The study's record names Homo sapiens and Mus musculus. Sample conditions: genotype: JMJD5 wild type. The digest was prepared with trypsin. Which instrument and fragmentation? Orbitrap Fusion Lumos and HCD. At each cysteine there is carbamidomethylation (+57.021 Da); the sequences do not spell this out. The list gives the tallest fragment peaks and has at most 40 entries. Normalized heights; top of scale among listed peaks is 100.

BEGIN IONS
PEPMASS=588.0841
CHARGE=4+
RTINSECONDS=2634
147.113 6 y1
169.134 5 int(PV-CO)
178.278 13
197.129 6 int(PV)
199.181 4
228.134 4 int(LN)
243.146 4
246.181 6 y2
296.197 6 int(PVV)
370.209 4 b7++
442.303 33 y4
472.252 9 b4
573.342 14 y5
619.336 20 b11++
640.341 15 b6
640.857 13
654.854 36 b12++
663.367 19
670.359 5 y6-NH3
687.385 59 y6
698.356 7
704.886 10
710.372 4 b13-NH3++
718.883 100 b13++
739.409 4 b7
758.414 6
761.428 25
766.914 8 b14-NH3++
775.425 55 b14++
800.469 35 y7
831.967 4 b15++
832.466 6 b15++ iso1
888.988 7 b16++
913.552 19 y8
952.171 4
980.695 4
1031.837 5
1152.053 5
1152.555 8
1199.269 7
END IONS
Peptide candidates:
* DRSLPAVVRENAQLLNMPVVK [99%]
Modified residues: none
Formula: C102H177N31O30S
Precursor error: +3.2 ppm
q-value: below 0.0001
Protein: HAUS augmin-like complex subunit 3 (HAUS3, Q68CZ6)
Taxon: Homo sapiens
Order not fixed by the main ion series: D1-L4, P5-A6, V8-N11, P18-V19